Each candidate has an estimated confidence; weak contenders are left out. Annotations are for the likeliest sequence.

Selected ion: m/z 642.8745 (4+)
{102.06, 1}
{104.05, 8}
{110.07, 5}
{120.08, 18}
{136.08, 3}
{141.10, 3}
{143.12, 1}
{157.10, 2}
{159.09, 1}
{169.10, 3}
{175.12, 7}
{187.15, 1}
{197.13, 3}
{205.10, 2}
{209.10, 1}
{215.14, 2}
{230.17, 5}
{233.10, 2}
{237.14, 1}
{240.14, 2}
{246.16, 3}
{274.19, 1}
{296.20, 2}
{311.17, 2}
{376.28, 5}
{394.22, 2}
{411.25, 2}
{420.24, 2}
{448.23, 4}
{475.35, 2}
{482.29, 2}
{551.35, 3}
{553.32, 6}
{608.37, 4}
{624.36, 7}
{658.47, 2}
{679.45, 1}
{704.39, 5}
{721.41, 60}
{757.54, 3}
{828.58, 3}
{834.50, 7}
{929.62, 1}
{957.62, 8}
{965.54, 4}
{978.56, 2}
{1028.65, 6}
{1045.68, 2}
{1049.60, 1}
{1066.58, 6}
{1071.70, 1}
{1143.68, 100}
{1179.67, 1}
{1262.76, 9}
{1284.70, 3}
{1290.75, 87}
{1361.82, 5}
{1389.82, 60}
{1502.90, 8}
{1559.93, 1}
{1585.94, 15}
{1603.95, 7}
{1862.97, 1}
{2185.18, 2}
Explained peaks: 175.12 y1 +R; 274.19 y2 +V; 411.25 y3 +H; 482.29 y4 +A; 553.32 y5 +A; 624.36 y6 +A; 721.41 y7 +P; 834.50 y8 +L; 965.54 y9 +M; 1066.58 y10 +T; 1179.67 y11 +I; 658.47 b2 +[TMT6plex]-K[TMT6plex]A; 757.54 b3 +V; 828.58 b4 +A; 957.62 b5 +E; 1028.65 b6 +A; 1143.68 b7 +D; 1290.75 b8 +F; 1389.82 b9 +V; 1502.90 b10 +I; 1603.95 b11 +T; 394.22 y3-NH3; 704.39 y7-NH3; 1585.94 b11-H2O; 929.62 a5; 1262.76 a8; 1361.82 a9; 141.10 internal PA-CO; 169.10 internal PA; 187.15 internal IT-CO; 197.13 internal IT-H2O; 205.10 internal TM-CO; 209.10 internal AH; 215.14 internal IT; 233.10 internal TM; 237.14 internal HV; 240.14 internal PAA; 311.17 internal PAAA; 448.23 internal PAAAH; 102.06 imm. E; 104.05 imm. M; 110.07 imm. H; 120.08 imm. F; 230.17 tag ion
Putative peptide: [TMT6plex]-K[TMT6plex]AVAEADFVITMLPAAAHVR
Assignment confidence: 99%
Next best: none found
Modifications: a TMT 6/10/11-plex tag on the N-terminus and a TMT 6/10/11-plex tag on K1
Calculated mass: 2567.4663 Da
Precursor error: +1.0 ppm
Share of listed intensity explained: 92%
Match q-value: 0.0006
Species: Cupriavidus necator
Stretches of unproven order: K1-A2

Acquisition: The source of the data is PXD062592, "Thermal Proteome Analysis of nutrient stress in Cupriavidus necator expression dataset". This sample is of Cupriavidus necator H16 origin. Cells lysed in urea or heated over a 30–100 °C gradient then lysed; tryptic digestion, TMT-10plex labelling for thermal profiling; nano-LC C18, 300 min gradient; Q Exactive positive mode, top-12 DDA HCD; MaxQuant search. Conditions of this sample: strain: H16; material: cells. Peptides were generated by digestion with trypsin. The instrument used was Q Exactive. Multiply charged fragments may be listed at their singly charged m/z, since the data were charge-deconvoluted.